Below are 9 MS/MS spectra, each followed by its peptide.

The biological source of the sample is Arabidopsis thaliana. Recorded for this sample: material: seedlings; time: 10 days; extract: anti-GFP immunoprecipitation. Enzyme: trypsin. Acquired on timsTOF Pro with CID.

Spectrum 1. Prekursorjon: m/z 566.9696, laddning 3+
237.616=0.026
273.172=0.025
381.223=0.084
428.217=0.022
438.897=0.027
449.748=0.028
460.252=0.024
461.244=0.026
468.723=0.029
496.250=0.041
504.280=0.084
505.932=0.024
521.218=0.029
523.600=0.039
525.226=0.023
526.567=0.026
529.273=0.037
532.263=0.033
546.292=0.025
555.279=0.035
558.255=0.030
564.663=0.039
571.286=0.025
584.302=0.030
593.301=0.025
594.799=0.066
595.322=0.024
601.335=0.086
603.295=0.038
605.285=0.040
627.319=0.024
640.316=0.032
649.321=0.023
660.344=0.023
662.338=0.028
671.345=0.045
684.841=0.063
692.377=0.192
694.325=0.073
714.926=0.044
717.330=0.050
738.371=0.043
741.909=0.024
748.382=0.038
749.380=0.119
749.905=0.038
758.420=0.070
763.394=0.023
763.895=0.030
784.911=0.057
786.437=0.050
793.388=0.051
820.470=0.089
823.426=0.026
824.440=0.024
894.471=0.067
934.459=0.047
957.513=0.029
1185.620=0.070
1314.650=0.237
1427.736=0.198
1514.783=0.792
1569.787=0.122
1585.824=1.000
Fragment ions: y14+ at 1585.824; y13+ at 1514.783; y11+ at 1314.650; y12+ at 1427.736; y6+ at 692.377; y13-NH3++ at 749.380; y7+ at 820.470; y3+ at 381.223; b9++ at 504.280; y10+ at 1185.620; y14-NH3++ at 784.911; y14++ at 793.388; y4+ at 496.250; y14+++ at 529.273; y10-H2O++ at 584.302; y8+ at 957.513; y10++ at 593.301; y5+ at 595.322; y11-NH3++ at 649.321
Ranking:
1. IASIENNHKPVDYAK: 99%
Stretches of unproven order: Y13-K15

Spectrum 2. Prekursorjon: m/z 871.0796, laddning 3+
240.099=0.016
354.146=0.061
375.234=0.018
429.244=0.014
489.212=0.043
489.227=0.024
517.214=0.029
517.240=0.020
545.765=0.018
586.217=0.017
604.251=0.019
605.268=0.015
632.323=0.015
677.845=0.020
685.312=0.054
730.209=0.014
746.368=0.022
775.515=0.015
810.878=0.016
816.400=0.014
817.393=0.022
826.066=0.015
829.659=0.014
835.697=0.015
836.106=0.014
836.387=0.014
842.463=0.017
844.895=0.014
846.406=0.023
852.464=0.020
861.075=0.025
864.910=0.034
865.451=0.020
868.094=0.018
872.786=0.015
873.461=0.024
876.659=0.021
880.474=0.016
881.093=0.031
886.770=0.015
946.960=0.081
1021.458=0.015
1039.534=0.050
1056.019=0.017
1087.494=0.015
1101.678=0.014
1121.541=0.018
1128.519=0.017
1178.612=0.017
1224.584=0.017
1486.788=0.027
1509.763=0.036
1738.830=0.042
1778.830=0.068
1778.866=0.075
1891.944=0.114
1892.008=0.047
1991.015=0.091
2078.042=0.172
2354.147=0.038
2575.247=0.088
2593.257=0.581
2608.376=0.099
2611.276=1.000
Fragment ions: y18+ at 2078.042; y16+ at 1891.944; y17+ at 1991.015; y15+ at 1778.830; b3-NH3+ at 354.146; y18++ at 1039.534; b4-NH3+ at 517.214; y14++ at 846.406; y12++ at 746.368; b5-NH3+ at 604.251; y3+ at 375.234; b2-NH3+ at 240.099; b7-NH3+ at 816.400
Ranking:
1. QQNYSVLSEADIC(cam)KLQEDDISR: 90%
Stretches of unproven order: Q1-Y4, E9-A10, D11-D19, I20-R22

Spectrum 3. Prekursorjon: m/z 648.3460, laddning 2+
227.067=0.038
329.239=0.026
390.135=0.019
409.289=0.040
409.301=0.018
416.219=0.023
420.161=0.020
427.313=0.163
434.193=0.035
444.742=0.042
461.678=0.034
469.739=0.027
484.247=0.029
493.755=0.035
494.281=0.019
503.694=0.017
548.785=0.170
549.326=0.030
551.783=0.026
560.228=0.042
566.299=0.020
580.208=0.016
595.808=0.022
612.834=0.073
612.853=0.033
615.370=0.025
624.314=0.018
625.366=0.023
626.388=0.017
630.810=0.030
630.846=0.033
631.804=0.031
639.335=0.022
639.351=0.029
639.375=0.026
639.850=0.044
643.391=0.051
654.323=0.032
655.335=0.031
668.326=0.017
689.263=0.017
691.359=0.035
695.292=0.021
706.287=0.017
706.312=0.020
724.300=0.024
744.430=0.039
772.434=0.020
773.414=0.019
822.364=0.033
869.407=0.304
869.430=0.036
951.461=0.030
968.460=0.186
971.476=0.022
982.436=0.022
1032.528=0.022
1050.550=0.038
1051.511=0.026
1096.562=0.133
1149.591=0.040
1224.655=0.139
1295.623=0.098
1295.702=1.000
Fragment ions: precursor+ at 1295.702; y8+ at 968.460; y9++ at 548.785; y10+ at 1224.655; y9+ at 1096.562; y10++ at 612.834; precursor-H2O++ isotope at 639.850; b10+ at 1149.591; a7+ at 744.430; precursor-H2O++ at 639.351; b6-H2O+ at 625.366; b10-H2O++ at 566.299; b7+ at 772.434
Ranking:
1. AKKVSEEDYVK: 99%
Stretches of unproven order: V4-E7, D8-V10

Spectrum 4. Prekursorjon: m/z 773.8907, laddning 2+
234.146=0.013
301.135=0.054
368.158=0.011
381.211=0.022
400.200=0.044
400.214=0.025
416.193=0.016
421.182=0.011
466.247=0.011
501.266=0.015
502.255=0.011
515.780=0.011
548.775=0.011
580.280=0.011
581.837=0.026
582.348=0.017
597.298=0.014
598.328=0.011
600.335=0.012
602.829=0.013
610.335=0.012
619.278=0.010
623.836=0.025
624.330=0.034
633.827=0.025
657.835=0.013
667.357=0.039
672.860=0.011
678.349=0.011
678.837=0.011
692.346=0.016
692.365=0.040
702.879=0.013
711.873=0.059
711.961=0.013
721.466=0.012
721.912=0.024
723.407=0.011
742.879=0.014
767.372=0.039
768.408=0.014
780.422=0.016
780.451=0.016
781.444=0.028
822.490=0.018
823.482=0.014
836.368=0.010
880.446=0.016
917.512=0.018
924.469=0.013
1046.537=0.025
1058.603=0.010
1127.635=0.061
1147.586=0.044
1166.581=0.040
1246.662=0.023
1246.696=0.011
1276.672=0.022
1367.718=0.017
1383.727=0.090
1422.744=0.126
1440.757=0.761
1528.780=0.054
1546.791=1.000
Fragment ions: y13+ at 1383.727; b2+ at 301.135; b3+ at 400.200; y11+ at 1147.586; b11+ at 1166.581; y7+ at 667.357; y10+ at 1046.537; y12++ at 623.836; y12+ at 1246.662; y3+ at 381.211; y8+ at 780.422; b7+ at 880.446; y13++ at 692.346; y2+ at 234.146; y6+ at 610.335
Ranking:
1. YHVTEHLGSAAFSK: 90%
Stretches of unproven order: E5-H6, S9-A11, S13-K14

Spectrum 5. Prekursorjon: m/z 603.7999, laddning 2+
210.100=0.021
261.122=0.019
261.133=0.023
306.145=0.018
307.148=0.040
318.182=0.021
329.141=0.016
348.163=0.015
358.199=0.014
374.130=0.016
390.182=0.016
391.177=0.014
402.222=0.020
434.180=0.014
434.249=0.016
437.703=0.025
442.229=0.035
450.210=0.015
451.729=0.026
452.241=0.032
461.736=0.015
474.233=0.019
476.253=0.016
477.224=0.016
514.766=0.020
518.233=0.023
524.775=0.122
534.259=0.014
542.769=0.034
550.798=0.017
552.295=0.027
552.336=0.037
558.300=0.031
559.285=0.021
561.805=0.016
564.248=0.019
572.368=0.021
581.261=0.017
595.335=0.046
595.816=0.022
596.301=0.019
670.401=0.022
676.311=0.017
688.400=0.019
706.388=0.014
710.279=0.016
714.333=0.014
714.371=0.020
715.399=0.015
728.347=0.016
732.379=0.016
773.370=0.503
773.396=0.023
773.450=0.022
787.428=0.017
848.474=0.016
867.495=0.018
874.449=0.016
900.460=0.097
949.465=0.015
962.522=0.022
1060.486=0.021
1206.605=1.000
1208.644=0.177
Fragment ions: precursor+ at 1206.605; y7+ at 773.370; y9++ at 524.775; b9+ at 900.460; y2+ at 307.148; y8-H2O++ at 442.229; b10+ at 1060.486; b7-H2O+ at 714.371; b3+ at 306.145; y6+ at 676.311; b7+ at 732.379; b4+ at 434.249
Ranking:
1. SAFKPNSPAC(cam)K: 99%
Stretches of unproven order: S1-A2, N6-S7, P8-A9

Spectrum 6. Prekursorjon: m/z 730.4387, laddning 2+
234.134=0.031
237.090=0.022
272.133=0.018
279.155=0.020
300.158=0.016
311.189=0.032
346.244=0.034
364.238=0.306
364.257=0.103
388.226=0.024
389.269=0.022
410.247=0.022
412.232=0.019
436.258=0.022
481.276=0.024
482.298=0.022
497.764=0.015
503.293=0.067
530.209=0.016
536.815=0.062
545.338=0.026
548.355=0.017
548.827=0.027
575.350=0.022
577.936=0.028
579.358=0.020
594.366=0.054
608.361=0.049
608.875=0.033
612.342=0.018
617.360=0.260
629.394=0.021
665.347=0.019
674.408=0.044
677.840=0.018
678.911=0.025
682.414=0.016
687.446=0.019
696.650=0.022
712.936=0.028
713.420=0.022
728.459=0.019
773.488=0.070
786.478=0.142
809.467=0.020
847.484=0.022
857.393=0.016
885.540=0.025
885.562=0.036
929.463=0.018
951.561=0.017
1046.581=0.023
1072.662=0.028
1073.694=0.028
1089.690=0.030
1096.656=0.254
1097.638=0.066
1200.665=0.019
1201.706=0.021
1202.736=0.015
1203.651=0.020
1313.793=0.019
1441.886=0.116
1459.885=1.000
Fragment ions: precursor+ at 1459.885; b3+ at 364.238; y11++ at 617.360; y10+ at 1096.656; y7+ at 786.478; b7+ at 773.488; y4+ at 503.293; b10++ at 536.815; int. PNVVAI at 594.366; y11-H2O++ at 608.361; b6+ at 674.408; y10++ at 548.827; y8+ at 885.540; int. PNVV at 410.247; b11+ at 1200.665; b12+ at 1313.793; int. AID at 300.158
Ranking:
1. LLHPNVVAIDQLK: 99%
Stretches of unproven order: P4-N5, A8-I9

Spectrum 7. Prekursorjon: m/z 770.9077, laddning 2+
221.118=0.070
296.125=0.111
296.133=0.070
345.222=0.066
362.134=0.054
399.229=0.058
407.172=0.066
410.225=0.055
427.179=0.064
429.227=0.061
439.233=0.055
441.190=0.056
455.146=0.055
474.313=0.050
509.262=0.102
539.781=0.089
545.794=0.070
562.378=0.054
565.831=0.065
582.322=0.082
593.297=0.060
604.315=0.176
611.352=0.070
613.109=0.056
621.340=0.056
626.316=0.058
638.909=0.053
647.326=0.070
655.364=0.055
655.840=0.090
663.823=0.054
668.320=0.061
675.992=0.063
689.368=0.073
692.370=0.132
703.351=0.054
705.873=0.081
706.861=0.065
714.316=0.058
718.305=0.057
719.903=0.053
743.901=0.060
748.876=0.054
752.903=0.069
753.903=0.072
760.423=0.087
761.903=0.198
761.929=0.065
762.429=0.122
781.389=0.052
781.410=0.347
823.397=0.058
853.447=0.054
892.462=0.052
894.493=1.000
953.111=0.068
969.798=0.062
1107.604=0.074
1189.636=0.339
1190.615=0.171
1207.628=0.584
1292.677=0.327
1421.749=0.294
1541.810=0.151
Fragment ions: b9+ at 894.493; b12+ at 1207.628; b8+ at 781.410; b12-H2O+ at 1189.636; b14+ at 1421.749; precursor-H2O++ at 761.903; b12++ at 604.315; b7-H2O+ at 692.370; y7+ at 760.423; y2+ at 221.118; y6+ at 647.326; int. AHSM at 427.179
Ranking:
1. IIGAHSMALPDTLTT: 90%
Stretches of unproven order: I1-A8, P10-T12

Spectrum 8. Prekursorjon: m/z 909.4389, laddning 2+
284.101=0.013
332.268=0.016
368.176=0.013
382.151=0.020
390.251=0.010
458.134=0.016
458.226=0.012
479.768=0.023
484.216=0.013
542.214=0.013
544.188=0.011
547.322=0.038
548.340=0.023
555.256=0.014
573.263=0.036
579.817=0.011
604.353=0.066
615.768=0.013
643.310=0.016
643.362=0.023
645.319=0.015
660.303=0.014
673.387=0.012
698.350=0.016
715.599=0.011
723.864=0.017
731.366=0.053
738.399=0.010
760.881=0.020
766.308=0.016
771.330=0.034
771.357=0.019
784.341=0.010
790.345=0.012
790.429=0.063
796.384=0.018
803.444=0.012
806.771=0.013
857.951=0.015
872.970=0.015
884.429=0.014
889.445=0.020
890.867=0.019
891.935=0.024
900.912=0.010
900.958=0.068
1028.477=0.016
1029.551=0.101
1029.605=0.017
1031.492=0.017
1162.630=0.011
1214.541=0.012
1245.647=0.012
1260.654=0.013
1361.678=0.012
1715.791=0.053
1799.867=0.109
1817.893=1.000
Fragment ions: precursor+ at 1817.893; y10+ at 1029.551; y6+ at 604.353; y7+ at 790.429; y14++ at 731.366; y5+ at 547.322; b5+ at 573.263; b7-H2O+ at 771.330; b10+ at 1028.477; b5-H2O+ at 555.256; b11+ at 1214.541; b4+ at 458.226; y12+ at 1245.647; precursor-NH3++ at 900.912
Ranking:
1. NIETDSEPAAWGSQGKK: 90%
Stretches of unproven order: N1-E3, S6-E7, P8-A10, S13-K17

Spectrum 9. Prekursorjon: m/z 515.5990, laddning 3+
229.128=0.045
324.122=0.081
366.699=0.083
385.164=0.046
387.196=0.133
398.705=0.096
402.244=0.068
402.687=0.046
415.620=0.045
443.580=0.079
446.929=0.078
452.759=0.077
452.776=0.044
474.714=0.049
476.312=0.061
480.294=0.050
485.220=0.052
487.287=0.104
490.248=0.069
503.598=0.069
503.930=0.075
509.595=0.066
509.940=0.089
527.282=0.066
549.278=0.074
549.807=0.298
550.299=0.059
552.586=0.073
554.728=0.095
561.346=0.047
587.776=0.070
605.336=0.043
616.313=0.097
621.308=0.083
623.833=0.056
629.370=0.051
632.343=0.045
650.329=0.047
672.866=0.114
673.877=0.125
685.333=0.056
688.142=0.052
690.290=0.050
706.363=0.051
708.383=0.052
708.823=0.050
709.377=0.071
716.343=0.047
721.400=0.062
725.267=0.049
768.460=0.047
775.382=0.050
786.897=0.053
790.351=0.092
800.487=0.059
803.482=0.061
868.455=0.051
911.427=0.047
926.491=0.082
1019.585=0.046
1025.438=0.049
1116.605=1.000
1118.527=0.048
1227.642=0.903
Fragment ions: y10+ at 1116.605; y11-H2O+ at 1227.642; y12++ at 672.866; y8++ at 452.759; precursor-H2O+++ at 509.595; y13++ at 708.383
Ranking:
1. EAVEPDTKDKDGLK: 85%
2. something else: 15%
Stretches of unproven order: V3-E4, P5-D6, T7-K14